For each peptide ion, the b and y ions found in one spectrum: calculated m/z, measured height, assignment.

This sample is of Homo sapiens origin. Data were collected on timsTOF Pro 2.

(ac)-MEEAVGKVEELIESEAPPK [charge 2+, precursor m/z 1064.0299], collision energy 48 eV
mass=303.101;height=63(b2) mass=341.218;height=12(y3)
mass=503.181;height=100(b4) mass=602.249;height=57(b5)
mass=886.434;height=63(b8) mass=1340.694;height=26(y12)

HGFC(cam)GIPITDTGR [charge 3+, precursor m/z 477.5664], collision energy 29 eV
mass=333.188;height=41(y3) mass=342.156;height=32(b3)
mass=549.263;height=50(y5) mass=559.208;height=23(b5)
mass=662.347;height=37(y6) mass=672.292;height=63(b6)
mass=759.400;height=100(y7)

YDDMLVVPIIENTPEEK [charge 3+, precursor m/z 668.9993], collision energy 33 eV
mass=394.124;height=62(b3) mass=480.238;height=57(y8++)
mass=502.251;height=57(y4) mass=585.306;height=100(y10++)
mass=603.298;height=64(y5) mass=638.249;height=47(b5)
mass=717.341;height=24(y6) mass=737.317;height=26(b6)
mass=836.386;height=31(b7) mass=846.384;height=43(y7)
mass=959.468;height=36(y8) mass=1072.552;height=25(y9)
mass=1169.605;height=49(y10)

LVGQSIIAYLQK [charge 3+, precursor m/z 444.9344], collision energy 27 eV
mass=275.171;height=78(y2) mass=368.224;height=81(y6++)
mass=388.255;height=68(y3) mass=398.240;height=40(b4)
mass=485.272;height=85(b5) mass=551.319;height=91(y4)
mass=598.356;height=73(b6) mass=622.356;height=100(y5)
mass=711.440;height=65(b7) mass=735.440;height=72(y6)
mass=848.524;height=49(y7) mass=935.556;height=46(y8)

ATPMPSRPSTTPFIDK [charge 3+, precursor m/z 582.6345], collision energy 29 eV
mass=375.224;height=35(y3) mass=619.345;height=22(y5)
mass=673.359;height=95(y12++) mass=738.879;height=49(y13++)
mass=787.406;height=100(y14++) mass=925.456;height=29(b9)
mass=1005.525;height=37(y9)

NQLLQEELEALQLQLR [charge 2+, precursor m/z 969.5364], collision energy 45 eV
mass=356.193;height=100(b3) mass=416.262;height=31(y3)
mass=469.277;height=35(b4) mass=529.346;height=48(y4)
mass=597.336;height=68(b5) mass=657.404;height=34(y5)
mass=726.378;height=37(b6) mass=770.488;height=45(y6)
mass=841.525;height=36(y7) mass=855.421;height=76(b7)
mass=968.505;height=29(b8) mass=970.568;height=46(y8)
mass=1083.652;height=82(y9) mass=1097.547;height=37(b9)
mass=1168.584;height=33(b10) mass=1212.695;height=50(y10)
mass=1281.668;height=18(b11) mass=1341.737;height=46(y11)
mass=1469.796;height=16(y12) mass=1522.811;height=30(b13)
mass=1582.880;height=20(y13)

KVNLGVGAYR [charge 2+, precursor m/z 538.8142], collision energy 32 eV
mass=228.171;height=17(b2) mass=338.182;height=14(y2)
mass=342.214;height=14(b3) mass=455.298;height=15(b4)
mass=466.241;height=15(y4) mass=565.309;height=17(y5)
mass=611.388;height=21(b6) mass=622.331;height=47(y6)
mass=735.415;height=26(y7) mass=849.458;height=100(y8)
mass=948.526;height=14(y9)

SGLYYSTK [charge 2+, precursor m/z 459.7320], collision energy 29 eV
mass=248.160;height=35(y2) mass=335.193;height=28(y3)
mass=421.208;height=42(b4) mass=498.256;height=46(y4)
mass=661.319;height=100(y5) mass=774.403;height=29(y6)
mass=831.425;height=22(y7)

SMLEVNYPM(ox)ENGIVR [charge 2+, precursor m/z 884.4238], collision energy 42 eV
mass=219.080;height=52(b2) mass=274.187;height=39(y2)
mass=332.164;height=55(b3) mass=444.293;height=38(y4)
mass=461.206;height=33(b4) mass=558.336;height=41(y5)
mass=560.275;height=37(b5) mass=674.318;height=100(b6)
mass=687.378;height=54(y6) mass=834.414;height=24(y7)
mass=837.381;height=51(b7) mass=931.467;height=78(y8)
mass=1094.530;height=52(y9) mass=1208.573;height=7(y10)
mass=1307.641;height=30(y11) mass=1436.684;height=41(y12)

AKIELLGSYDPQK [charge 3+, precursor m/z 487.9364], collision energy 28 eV
mass=200.139;height=56(b2) mass=275.171;height=44(y2)
mass=313.223;height=35(b3) mass=325.661;height=68(y5++)
mass=372.224;height=72(y3) mass=442.266;height=6(b4)
mass=487.251;height=68(y4) mass=555.350;height=100(b5)
mass=650.314;height=57(y5) mass=668.434;height=38(b6)
mass=725.456;height=27(b7) mass=737.346;height=37(y6)
mass=794.368;height=84(y7) mass=812.488;height=20(b8)
mass=907.452;height=24(y8) mass=1020.536;height=26(y9)